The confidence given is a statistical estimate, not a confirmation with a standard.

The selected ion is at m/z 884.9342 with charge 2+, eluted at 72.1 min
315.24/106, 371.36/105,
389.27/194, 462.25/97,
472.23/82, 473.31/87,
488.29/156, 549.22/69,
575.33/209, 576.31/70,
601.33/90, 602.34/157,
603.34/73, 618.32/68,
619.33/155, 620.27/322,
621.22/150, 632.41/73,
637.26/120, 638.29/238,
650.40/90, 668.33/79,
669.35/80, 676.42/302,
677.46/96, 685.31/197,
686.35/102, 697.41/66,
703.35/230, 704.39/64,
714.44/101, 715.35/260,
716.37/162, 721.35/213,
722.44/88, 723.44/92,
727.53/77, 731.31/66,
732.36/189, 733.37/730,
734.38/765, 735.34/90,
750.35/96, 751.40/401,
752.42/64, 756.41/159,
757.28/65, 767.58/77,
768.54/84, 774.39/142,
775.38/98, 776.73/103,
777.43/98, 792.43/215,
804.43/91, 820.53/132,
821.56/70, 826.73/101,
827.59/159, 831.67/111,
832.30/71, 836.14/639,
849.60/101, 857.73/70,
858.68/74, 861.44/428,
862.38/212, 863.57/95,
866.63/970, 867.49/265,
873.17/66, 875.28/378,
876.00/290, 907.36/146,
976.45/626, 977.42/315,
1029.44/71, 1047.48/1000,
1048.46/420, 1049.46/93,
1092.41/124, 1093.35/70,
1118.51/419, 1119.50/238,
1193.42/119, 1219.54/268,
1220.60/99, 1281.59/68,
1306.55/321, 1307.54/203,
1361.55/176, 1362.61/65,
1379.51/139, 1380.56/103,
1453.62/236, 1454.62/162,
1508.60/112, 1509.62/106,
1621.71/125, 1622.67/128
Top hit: SQVFSTAADGQTSVEIK with an M+1 precursor
Match probability: 90%
Chemical formula: C75H122N20O29 | Monoisotopic mass: 1766.8687 Da | Share of listed intensity explained: 50% | Bond coverage: 14 of 16 | Residues the ladder does not order: S1-V3
Labelled peaks: 315.24 b3, 389.27 y3, 462.25 b4, 488.29 y4, 549.22 b5, 575.33 y5, 576.31 y5 13C, 632.41 b6-H2O, 650.40 b6, 676.42 y6, 677.46 y6 13C, 703.35 b7-H2O, 721.35 b7, 722.44 b7 13C, 727.53 y14^2+, 774.39 b8-H2O, 792.43 b8, 804.43 y7, 861.44 y8, 862.38 y8 13C, 875.28 p-H2O^2+, 907.36 b9, 976.45 y9, 977.42 y9 13C, 1029.44 y10-H2O, 1047.48 y10, 1048.46 y10 13C, 1092.41 b11, 1093.35 b11 13C, 1118.51 y11, 1119.50 y11 13C, 1193.42 b12, 1219.54 y12, 1220.60 y12 13C, 1306.55 y13, 1307.54 y13 13C, 1361.55 b14-H2O, 1379.51 b14, 1380.56 b14 13C, 1453.62 y14, 1454.62 y14 13C, 1508.60 b15, 1509.62 b15 13C, 1621.71 b16, 1622.67 b16 13C

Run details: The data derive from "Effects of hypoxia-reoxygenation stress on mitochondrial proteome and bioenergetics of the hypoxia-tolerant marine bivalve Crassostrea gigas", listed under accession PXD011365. The sample was sourced from Magallana gigas. Sample details: material: gill mitochondria; extract: phosphoprotein-enriched mitochondrial proteins. The proteins were cleaved with trypsin. Fragmentation: CID. MS2 resolution: low (0.5 m/z tolerance).